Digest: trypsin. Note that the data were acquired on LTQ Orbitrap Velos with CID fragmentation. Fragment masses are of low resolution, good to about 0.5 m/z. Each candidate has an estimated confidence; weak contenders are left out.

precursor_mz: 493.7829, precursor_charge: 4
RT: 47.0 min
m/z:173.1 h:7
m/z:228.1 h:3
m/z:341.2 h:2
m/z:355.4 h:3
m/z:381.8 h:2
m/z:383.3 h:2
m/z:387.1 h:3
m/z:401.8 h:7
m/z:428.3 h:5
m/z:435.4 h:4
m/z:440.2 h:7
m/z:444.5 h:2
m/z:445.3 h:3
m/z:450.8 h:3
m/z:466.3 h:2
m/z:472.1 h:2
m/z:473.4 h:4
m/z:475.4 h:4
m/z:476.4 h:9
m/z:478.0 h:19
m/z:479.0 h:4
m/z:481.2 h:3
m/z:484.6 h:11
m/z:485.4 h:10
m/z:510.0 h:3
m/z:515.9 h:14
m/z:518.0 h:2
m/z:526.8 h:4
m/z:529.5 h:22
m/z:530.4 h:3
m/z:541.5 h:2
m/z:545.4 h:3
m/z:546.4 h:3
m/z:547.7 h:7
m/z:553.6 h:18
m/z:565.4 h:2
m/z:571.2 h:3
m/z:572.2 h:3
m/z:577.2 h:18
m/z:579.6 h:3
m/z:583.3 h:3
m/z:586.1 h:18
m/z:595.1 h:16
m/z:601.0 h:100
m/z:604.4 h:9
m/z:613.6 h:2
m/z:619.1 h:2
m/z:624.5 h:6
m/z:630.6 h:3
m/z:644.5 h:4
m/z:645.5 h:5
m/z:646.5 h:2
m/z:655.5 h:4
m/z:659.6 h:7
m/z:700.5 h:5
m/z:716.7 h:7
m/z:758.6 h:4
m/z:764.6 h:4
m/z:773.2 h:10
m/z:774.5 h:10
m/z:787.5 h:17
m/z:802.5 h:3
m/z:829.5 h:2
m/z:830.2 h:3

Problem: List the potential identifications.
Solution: TAAAILNM(ox)LSEKPEVLKK, confident, 98%

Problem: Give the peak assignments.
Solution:
b(2): 173.1
b(5): 428.3
y(12)³⁺: 478.0
y(13)³⁺: 515.9
y(9)²⁺: 529.5
y(14)³⁺: 553.6
y(10)²⁺: 586.1
y(16)³⁺: 601.0
b(7): 655.5
y(13)²⁺: 773.2
a(8): 774.5
b(8): 802.5